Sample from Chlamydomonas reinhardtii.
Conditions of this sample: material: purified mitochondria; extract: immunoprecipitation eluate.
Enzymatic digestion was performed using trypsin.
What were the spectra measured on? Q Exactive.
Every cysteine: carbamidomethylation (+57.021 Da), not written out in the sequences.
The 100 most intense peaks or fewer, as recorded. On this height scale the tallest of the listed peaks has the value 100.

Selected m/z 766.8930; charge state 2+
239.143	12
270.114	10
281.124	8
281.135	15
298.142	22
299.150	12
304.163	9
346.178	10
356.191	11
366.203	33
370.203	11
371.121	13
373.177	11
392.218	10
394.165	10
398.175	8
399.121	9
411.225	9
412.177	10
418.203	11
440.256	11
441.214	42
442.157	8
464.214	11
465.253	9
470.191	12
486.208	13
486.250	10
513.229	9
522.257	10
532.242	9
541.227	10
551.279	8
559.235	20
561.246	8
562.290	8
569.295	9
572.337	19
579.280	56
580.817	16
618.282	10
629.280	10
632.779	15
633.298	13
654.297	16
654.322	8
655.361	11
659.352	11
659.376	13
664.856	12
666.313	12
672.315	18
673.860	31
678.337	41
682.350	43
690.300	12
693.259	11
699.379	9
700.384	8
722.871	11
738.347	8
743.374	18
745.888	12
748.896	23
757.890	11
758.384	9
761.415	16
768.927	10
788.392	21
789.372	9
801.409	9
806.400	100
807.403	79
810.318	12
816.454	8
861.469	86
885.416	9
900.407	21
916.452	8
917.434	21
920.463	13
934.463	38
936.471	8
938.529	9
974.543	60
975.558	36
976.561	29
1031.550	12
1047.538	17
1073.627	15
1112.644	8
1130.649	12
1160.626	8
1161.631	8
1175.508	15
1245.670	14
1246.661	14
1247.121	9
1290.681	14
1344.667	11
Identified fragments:
304.163 y2+
659.376 y5+
861.469 y7+
974.543 y8+
1073.627 y9+
1130.649 y10+
1245.670 y11+
673.860 y12++
559.235 b6+
672.315 b7+
1112.644 y10-H2O+
664.856 y12-H2O++
722.871 y13-NH3++
270.114 b3-H2O+
442.157 b5-H2O+
541.227 b6-H2O+
654.297 b7-H2O+
757.890 precursor-H2O++
Call: ADTN[Deamidated]GVITTLLEER
How sure: very high, 99%
Mods: deamidation on N4
Elemental formula: C64H109N17O26
Error: -1.0 ppm
Matched intensity: 21%
Backbone bonds with an ion: 8 of 13
Protein's organism: Chlamydomonas reinhardtii
Neutral mass: 1531.771 Da